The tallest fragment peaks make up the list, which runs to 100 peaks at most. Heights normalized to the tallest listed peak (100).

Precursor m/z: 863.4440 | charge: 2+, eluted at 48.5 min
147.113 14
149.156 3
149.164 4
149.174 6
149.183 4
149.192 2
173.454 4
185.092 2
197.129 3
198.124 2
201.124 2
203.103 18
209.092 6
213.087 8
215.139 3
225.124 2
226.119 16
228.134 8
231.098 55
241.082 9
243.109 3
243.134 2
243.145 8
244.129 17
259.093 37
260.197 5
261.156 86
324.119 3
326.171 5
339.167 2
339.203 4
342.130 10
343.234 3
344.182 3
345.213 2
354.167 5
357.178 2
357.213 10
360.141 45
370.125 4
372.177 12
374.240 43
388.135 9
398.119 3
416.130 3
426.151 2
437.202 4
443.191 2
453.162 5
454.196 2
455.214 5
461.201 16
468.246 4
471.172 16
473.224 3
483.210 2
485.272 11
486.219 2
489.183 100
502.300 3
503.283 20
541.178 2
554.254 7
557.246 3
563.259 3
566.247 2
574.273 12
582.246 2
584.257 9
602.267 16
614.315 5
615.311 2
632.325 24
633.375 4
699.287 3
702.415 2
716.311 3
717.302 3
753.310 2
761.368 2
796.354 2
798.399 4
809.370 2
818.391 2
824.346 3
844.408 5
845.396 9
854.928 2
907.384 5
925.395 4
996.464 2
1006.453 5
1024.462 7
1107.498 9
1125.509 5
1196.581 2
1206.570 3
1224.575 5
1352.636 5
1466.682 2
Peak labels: [(374.240, "y(3)"), (147.113, "y(1)"), (485.272, "y(4)-NH3"), (357.213, "y(3)-NH3"), (1107.498, "b(11)-H2O"), (554.254, "b(11)-H2O²⁺"), (1024.462, "b(10)"), (260.197, "y(2)"), (1125.509, "b(11)"), (1006.453, "b(10)-H2O"), (1224.575, "b(12)"), (1352.636, "b(13)"), (907.384, "b(9)-H2O"), (925.395, "b(9)"), (824.346, "b(8)"), (1206.570, "b(12)-H2O"), (563.259, "b(11)²⁺"), (502.300, "y(4)"), (1466.682, "b(14)"), (1196.581, "a(12)"), (996.464, "a(10)"), (753.310, "b(7)"), (582.246, "b(5)"), (702.415, "y(6)"), (854.928, "p-NH3²⁺"), (796.354, "a(8)"), (454.196, "b(9)-H2O²⁺")]
Match: MAGQH(+57.02)GNATVTVQNLK
Posterior probability: 65%
Lower-ranked matches: (+57.02)-MAGQHGNATVTVQNLK, 10%
Positional isomers that this scan does not fully resolve.
Precursor neutral mass: 1724.873 Da

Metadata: Taxon: Fusobacterium nucleatum subsp. nucleatum ATCC 23726. Recorded for this sample: strain: ATCC 23726; material: cells; genome: NZ_CP028109.1. Proteins were cut into peptides with trypsin. Fragmentation by HCD; spectra measured on Orbitrap Fusion.